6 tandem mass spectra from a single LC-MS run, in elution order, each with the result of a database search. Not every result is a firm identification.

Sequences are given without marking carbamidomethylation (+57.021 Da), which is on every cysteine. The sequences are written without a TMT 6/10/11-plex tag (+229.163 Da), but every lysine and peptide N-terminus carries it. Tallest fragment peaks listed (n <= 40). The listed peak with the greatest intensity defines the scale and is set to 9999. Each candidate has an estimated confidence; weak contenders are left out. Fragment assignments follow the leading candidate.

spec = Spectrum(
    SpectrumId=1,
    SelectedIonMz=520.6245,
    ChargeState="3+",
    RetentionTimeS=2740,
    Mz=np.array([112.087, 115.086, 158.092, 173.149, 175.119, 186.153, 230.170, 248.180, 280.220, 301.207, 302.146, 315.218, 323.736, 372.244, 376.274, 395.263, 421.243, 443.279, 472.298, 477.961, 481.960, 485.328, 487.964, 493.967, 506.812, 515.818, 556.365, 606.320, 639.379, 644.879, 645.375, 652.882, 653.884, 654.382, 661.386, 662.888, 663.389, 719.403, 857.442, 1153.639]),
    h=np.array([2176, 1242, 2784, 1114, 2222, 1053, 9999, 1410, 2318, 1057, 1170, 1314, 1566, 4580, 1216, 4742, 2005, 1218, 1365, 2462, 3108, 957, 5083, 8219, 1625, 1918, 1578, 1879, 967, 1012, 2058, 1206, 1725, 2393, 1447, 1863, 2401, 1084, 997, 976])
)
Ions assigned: 112.087 is imm(R-NH3); 158.092 is y1-NH3; 175.119 is y1; 230.170 is intact tag; 302.146 is y3-NH3; 372.244 is b3-H3PO4^2; 472.298 is b5-H3PO4^2; 487.964 is prec-H3PO4^3; 515.818 is b6-H3PO4^2; 606.320 is y6; 719.403 is y7
Putative peptide: KSS(ph)ISSISGR
Chance of being right: 0.75
Competing matches: KS(ph)SISSISGR (prob. 0.20)
The doubt is over which residue is modified.
Species: Homo sapiens

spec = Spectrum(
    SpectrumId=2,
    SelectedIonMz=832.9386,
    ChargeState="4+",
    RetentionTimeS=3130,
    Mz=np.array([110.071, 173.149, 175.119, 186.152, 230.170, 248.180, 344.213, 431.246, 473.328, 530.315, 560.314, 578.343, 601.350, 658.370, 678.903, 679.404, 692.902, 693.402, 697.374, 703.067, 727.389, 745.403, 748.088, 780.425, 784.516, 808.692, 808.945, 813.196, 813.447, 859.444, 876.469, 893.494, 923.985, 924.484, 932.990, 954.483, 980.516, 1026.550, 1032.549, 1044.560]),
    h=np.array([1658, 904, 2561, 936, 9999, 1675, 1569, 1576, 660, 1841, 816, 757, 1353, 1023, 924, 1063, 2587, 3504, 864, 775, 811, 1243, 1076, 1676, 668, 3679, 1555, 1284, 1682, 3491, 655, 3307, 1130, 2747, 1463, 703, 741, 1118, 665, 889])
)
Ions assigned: 110.071 is imm(H); 175.119 is y1; 230.170 is intact tag; 344.213 is b1; 431.246 is b2; 530.315 is b3; 560.314 is y5; 601.350 is b4; 658.370 is b5; 692.902 is b10^2; 693.402 is b10^2 M+1; 697.374 is y6; 727.389 is y13^2; 745.403 is b6; 859.444 is b7; 876.469 is y8-NH3; 893.494 is y8; 923.985 is y18-H3PO4^2; 980.516 is y9
Putative peptide: NSVAGSNPAKPGLGS(ph)PGRYSPVHGSQLR
Chance of being right: 0.75
Competing matches: NSVAGSNPAKPGLGSPGRYS(ph)PVHGSQLR (prob. 0.20)
The doubt is over which residue is modified.
Species: Homo sapiens

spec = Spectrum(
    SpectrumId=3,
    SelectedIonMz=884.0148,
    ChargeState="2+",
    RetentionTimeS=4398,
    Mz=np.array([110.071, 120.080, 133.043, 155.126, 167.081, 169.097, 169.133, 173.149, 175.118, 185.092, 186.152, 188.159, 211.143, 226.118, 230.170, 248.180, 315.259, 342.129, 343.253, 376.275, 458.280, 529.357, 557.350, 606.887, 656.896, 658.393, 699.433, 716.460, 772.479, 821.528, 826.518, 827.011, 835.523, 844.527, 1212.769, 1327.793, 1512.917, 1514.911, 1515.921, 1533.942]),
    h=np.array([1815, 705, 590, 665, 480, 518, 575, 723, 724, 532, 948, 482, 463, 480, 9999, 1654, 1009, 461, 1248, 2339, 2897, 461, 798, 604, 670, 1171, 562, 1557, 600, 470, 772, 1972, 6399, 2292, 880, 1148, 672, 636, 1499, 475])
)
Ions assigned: 230.170 is intact tag; 315.259 is a1; 343.253 is b1; 376.275 is y1; 458.280 is b2; 529.357 is a3; 557.350 is b3; 658.393 is b4; 699.433 is y4-NH3; 716.460 is y4
Putative peptide: LDVTILS(ph)PSRK
Chance of being right: 0.98
Competing matches: -
Modifications: phosphorylation on S7; Formula: C70[13C]8H138N17[15N]2O24P; Theoretical neutral mass: 1766.0109 Da; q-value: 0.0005; Species: Homo sapiens

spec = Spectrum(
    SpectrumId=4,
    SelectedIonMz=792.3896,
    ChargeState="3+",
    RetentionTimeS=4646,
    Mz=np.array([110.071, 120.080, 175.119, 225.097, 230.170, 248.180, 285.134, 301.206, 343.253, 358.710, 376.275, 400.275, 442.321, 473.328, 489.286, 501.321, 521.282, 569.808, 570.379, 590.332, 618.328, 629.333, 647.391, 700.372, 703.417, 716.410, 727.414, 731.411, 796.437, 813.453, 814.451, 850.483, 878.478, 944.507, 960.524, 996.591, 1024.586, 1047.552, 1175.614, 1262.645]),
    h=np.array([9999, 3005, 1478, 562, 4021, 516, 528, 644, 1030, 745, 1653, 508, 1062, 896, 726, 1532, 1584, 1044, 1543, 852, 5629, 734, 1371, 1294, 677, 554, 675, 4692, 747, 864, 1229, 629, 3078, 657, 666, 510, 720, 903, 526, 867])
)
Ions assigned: 110.071 is imm(H); 120.080 is imm(F); 175.119 is y1; 225.097 is internal HS; 230.170 is intact tag; 285.134 is internal FH; 301.206 is b1; 489.286 is b3; 590.332 is a4; 618.328 is b4; 629.333 is y6-H3PO4; 700.372 is y7-H3PO4; 703.417 is a5; 731.411 is b5; 813.453 is y8-H3PO4; 850.483 is a6; 878.478 is b6; 960.524 is y9-H3PO4; 1047.552 is y10-H3PO4; 1175.614 is y11-H3PO4; 1262.645 is y12-H3PO4
Putative peptide: ATSEIFHSQSFLATGS(ph)NLR
Chance of being right: 0.90
Competing matches: ATSEIFHSQSFLAT(ph)GSNLR (prob. 0.05)
The doubt is over which residue is modified.
Modifications: phosphorylation on S16; Formula: C98[13C]4H161N27[15N]O35P; Theoretical neutral mass: 2374.1521 Da; Species: Homo sapiens

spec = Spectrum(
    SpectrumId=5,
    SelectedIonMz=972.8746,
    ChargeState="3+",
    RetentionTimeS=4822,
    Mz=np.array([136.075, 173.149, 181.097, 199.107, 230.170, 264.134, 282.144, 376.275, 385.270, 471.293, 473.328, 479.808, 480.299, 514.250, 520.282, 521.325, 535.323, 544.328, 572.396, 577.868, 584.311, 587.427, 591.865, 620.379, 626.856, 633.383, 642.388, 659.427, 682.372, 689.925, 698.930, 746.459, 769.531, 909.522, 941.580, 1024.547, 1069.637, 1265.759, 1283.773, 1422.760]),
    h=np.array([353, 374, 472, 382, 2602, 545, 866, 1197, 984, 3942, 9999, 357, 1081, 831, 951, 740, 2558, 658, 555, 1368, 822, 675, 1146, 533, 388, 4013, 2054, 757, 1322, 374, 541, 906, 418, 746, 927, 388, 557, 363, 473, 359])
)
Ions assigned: 136.075 is imm(Y); 181.097 is internal PT-H2O; 199.107 is internal PT; 230.170 is intact tag; 376.275 is y1; 385.270 is b3-H3PO4^2; 471.293 is b5-H3PO4^2; 473.328 is y2; 514.250 is internal PTTVD; 520.282 is b5^2; 535.323 is b6-H3PO4^2; 572.396 is y3; 584.311 is b6^2; 587.427 is b1; 591.865 is b7-H3PO4^2; 642.388 is b8-H3PO4^2; 659.427 is y4; 682.372 is b8-H2O^2; 698.930 is b9-H3PO4^2; 746.459 is y5; 769.531 is b3-H3PO4; 909.522 is y6; 941.580 is b5-H3PO4; 1024.547 is y7; 1069.637 is b6-H3PO4; 1283.773 is b8-H3PO4; 1422.760 is y11
Putative peptide: KLS(ph)GDQITLPTTVDYSSVPK
Chance of being right: 0.90
Competing matches: -
Modifications: phosphorylation on S3; Formula: C119[13C]12H218N26[15N]3O42P; Theoretical neutral mass: 2915.5865 Da; Species: Homo sapiens

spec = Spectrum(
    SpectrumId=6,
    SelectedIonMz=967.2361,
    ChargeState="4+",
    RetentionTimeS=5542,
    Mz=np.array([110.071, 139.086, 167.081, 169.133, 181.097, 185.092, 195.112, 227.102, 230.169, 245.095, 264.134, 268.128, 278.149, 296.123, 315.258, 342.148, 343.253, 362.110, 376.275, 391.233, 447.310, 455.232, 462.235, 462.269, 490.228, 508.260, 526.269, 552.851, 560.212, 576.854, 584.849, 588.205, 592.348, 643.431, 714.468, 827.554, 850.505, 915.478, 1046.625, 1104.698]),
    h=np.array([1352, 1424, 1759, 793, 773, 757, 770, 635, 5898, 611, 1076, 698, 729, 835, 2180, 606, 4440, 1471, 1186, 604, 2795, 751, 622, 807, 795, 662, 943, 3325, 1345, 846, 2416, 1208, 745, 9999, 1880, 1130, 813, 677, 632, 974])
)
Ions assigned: 110.071 is imm(H); 195.112 is internal PP; 227.102 is internal PE; 230.169 is intact tag; 245.095 is internal PM(ox); 315.258 is a1; 342.148 is internal PPM(ox); 343.253 is b1; 362.110 is internal PPS(ph); 376.275 is y1; 447.310 is y2; 455.232 is internal PPM(ox)L; 526.269 is internal PPM(ox)LA; 552.851 is y9-CH4SO^2; 584.849 is y9^2; 588.205 is internal PPS(ph)PE; 592.348 is b9-H3PO4^2; 643.431 is y4; 714.468 is y5; 827.554 is y6; 850.505 is b6-H3PO4; 1046.625 is b8-H3PO4; 1104.698 is y9-CH4SO
Putative peptide: IPPMLS(ph)PVHVQDSTDLAPPS(ph)PEPPM(ox)LAPVAK
Chance of being right: 0.55
Competing matches: IPPMLS(ph)PVHVQDS(ph)TDLAPPSPEPPM(ox)LAPVAK (prob. 0.20); IPPMLS(ph)PVHVQDST(ph)DLAPPSPEPPM(ox)LAPVAK (prob. 0.15)
The doubt is over which residue is modified.
Species: Homo sapiens

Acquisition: Organism: Homo sapiens. The peptides result from digestion with trypsin. Instrument: Q Exactive.